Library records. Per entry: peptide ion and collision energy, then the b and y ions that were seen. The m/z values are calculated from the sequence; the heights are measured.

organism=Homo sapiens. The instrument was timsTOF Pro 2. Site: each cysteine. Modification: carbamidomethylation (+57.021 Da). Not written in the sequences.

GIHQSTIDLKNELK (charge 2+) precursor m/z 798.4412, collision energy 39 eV
308.172 | 64 b3
436.230 | 56 b4
503.282 | 59 y4
523.262 | 69 b5
631.377 | 53 y5
744.461 | 55 y6
852.421 | 100 b8
859.488 | 69 y7
972.572 | 13 y8
1073.620 | 55 y9
1160.652 | 77 y10
1288.711 | 33 y11

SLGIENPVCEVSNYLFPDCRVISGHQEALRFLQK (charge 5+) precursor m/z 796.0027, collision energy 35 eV
371.229 | 81 b4
500.271 | 61 b5
614.314 | 100 b6
707.383 | 86 y12++
711.367 | 60 b7
810.436 | 59 b8
970.466 | 86 b9
1077.565 | 43 y18++
1099.509 | 46 b10
1198.577 | 53 b11
1399.652 | 70 b13
1422.676 | 71 b25++

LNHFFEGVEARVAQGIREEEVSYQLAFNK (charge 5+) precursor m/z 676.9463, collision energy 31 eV
365.193 | 58 b3
408.224 | 73 y3
442.237 | 100 y7++
479.261 | 96 y4
512.262 | 80 b4
592.345 | 59 y5
720.404 | 47 y6
788.373 | 64 b6
828.418 | 77 b15++
845.394 | 74 b7
883.467 | 6 y7
1249.625 | 64 b22++

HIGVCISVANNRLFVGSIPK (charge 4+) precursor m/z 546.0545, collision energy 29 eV
244.166 | 37 y2
284.139 | 55 b5++
308.172 | 33 b3
384.197 | 35 b7++
407.240 | 100 b4
501.303 | 28 y5
565.838 | 33 y10++
567.271 | 69 b5
600.372 | 21 y6
622.859 | 32 y11++
658.378 | 84 y12++
680.355 | 31 b6
707.912 | 31 y13++
717.885 | 35 b13++
747.440 | 28 y7
751.428 | 36 y14++
767.387 | 14 b7
791.420 | 24 b14++
807.970 | 34 y15++
860.524 | 3 y8
866.455 | 8 b8
869.464 | 40 b16++
887.985 | 29 y16++
937.492 | 20 b9
937.519 | 7 y17++

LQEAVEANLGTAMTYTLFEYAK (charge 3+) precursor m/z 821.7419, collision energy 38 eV
442.230 | 56 b4
541.298 | 92 b5
568.287 | 83 y9++
633.807 | 70 y10++
657.324 | 56 y5
670.341 | 100 b6
719.850 | 91 y12++
741.378 | 72 b7
770.408 | 45 y6
855.421 | 56 b8
871.456 | 46 y7
968.505 | 78 b9
1034.519 | 58 y8
1126.574 | 84 b11
1135.567 | 19 y9
1197.611 | 72 b12
1266.608 | 77 y10

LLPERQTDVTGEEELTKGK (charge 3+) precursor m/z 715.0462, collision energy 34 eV
433.277 | 42 y4
495.759 | 60 y9++
546.283 | 96 y10++
546.361 | 36 y5
595.817 | 62 y11++
605.825 | 74 b11++
670.346 | 39 b12++
734.868 | 52 b13++
804.446 | 68 y7
910.455 | 32 y16++
933.489 | 28 y8
953.505 | 49 b8
958.982 | 100 y17++
970.502 | 46 b17++
990.510 | 55 y9
1052.573 | 34 b9
1091.558 | 37 y10
1190.626 | 51 y11
1210.643 | 6 b11
1468.728 | 69 b13

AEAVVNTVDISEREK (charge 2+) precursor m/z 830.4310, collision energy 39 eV
272.124 | 100 b3
371.193 | 76 b4
470.261 | 67 b5
584.304 | 51 b6
648.331 | 55 y5
685.352 | 63 b7
761.415 | 46 y6
784.420 | 47 b8
876.442 | 31 y7
899.447 | 17 b9
975.511 | 64 y8
1012.531 | 39 b10
1076.558 | 23 y9
1190.601 | 56 y10
1289.670 | 43 y11

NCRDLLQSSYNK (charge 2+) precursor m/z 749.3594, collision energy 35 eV
431.182 | 100 b3
511.251 | 75 y4
546.209 | 52 b4
659.293 | 48 b5
726.342 | 30 y6
772.377 | 40 b6
839.426 | 31 y7
900.436 | 52 b7
952.510 | 51 y8
987.468 | 40 b8
1067.537 | 21 y9
1074.500 | 33 b9

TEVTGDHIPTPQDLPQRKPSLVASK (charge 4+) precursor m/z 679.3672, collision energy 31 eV
330.166 | 82 b3
427.206 | 65 b8++
488.235 | 42 b5
605.867 | 100 y11++
662.409 | 70 y12++
740.321 | 33 b7
783.952 | 76 y14++
832.478 | 76 y15++
853.405 | 46 b8
883.002 | 70 y16++
931.528 | 81 y17++
1051.505 | 48 b10
1323.811 | 20 y12

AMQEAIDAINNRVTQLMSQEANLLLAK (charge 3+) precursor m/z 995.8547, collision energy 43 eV
331.143 | 68 b3
331.234 | 100 y3
336.226 | 7 y6++
444.318 | 78 y4
460.186 | 74 b4
531.223 | 33 b5
644.307 | 58 b6
742.482 | 73 y7
759.334 | 36 b7
780.427 | 95 y14++
828.412 | 61 b15++
830.371 | 82 b8
871.525 | 45 y8
884.954 | 61 b16++
943.455 | 27 b9
999.583 | 58 y9
1022.054 | 57 y18++
1058.020 | 57 b19++
1078.596 | 58 y19++
1086.615 | 27 y10
1114.115 | 66 y20++
1171.628 | 92 y21++
1217.656 | 37 y11
1228.171 | 89 y22++
1263.689 | 66 y23++
1327.642 | 15 b12
1328.210 | 77 y24++
1384.707 | 81 b25++
1392.240 | 75 y25++

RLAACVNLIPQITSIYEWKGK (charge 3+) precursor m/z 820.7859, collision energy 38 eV
336.187 | 52 b6++
341.230 | 26 b3
393.208 | 62 b7++
449.750 | 63 b8++
506.292 | 55 b9++
518.309 | 37 y4
554.818 | 49 b10++
556.293 | 41 y9++
572.297 | 21 b5
612.835 | 45 y10++
647.351 | 25 y5
671.366 | 34 b6
675.390 | 26 b12++
676.864 | 31 y11++
725.390 | 100 y12++
725.914 | 34 b13++
781.932 | 36 y13++
785.409 | 42 b7
810.414 | 61 y6
895.496 | 38 y15++
898.493 | 68 b8
907.503 | 22 b16++
923.499 | 31 y7
1010.531 | 33 y8
1011.577 | 56 b9
1025.046 | 40 y17++
1060.564 | 50 y18++
1111.578 | 30 y9
1157.622 | 32 b20++
1224.662 | 25 y10
1236.688 | 10 b11
1352.721 | 20 y11
1449.774 | 21 y12
1450.820 | 27 b13